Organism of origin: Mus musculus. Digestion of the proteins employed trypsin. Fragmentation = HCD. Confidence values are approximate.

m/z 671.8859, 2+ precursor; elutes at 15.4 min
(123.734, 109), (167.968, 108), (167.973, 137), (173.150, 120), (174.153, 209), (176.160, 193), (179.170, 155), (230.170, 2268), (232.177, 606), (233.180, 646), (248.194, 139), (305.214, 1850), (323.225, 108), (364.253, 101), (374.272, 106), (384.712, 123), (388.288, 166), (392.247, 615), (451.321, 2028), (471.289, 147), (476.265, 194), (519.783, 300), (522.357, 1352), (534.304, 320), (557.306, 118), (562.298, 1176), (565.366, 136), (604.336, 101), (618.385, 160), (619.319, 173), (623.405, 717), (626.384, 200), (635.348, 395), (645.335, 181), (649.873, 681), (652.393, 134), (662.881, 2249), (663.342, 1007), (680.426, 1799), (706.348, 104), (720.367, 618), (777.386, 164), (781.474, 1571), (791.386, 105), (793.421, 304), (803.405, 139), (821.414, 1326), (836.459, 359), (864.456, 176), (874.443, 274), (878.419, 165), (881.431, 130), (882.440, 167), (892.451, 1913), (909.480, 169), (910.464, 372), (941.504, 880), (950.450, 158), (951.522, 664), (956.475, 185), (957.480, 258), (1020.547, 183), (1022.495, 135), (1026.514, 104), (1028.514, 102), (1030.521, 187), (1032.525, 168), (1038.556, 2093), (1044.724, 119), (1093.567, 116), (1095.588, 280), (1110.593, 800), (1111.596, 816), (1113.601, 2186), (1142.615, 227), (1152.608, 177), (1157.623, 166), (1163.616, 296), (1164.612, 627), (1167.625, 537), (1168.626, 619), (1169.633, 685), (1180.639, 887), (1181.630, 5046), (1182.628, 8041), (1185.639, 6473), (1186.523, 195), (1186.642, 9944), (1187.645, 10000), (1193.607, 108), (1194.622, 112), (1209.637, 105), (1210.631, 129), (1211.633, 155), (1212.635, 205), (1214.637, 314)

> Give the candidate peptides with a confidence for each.
[+304.2071]-PC[+57.0215]TGTAK[+304.2071]
How sure: very high
Runners-up: none

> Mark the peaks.
| m/z | ion |
|---|---|
| 305.214 | tag ion |
| 374.272 | a1 |
| 451.321 | y1 |
| 522.357 | y2 |
| 534.304 | a2 |
| 562.298 | b2 |
| 623.405 | y3 |
| 635.348 | a3 |
| 645.335 | b3-H2O |
| 662.881 | precursor-H2O(2+) |
| 663.342 | b3 |
| 680.426 | y4 |
| 720.367 | b4 |
| 781.474 | y5 |
| 793.421 | a5 |
| 803.405 | b5-H2O |
| 821.414 | b5 |
| 864.456 | a6 |
| 874.443 | b6-H2O |
| 892.451 | b6 |
| 941.504 | y6 |

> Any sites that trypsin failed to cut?
No missed cleavages.

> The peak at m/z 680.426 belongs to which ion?
m/z 680.426, ion y4, the last 4 residues (GTAK), charge 1+.

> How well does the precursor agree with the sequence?
The calculated m/z equals 671.8859; accordingly, the error equals +0.1 ppm.

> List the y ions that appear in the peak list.
y1, y2, y3, y4, y5 and y6.